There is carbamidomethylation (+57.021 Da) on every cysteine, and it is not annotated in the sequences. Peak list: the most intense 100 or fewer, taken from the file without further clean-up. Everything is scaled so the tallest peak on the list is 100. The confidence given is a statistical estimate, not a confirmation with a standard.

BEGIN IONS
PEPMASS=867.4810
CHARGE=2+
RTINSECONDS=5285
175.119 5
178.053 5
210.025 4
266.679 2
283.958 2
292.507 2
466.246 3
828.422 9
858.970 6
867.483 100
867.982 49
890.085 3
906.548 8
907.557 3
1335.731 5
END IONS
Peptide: IEREGKDITLIGFSR
Confidence: 90%
Molecular formula: C76H128N22O24 | Monoisotopic mass: 1732.9472 Da | Explained intensity: 91% | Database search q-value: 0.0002 | Organism: Leishmania tarentolae | Residues whose order the peaks leave open: I1-R3, E4-D7, I8-I11, G12-S14
Interpreted peaks: 175.119 [y1], 466.246 [y4], 828.422 [b7], 858.970 [precursor-NH3++], 867.483 [precursor++], 867.982 [precursor++ 13C], 906.548 [y8], 907.557 [y8 13C], 1335.731 [y12]

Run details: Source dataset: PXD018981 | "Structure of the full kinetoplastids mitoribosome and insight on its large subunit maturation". Species listed for the study: Leishmania tarentolae and Trypanosoma cruzi cruzi. Digestion enzyme: trypsin. Which instrument? Q Exactive.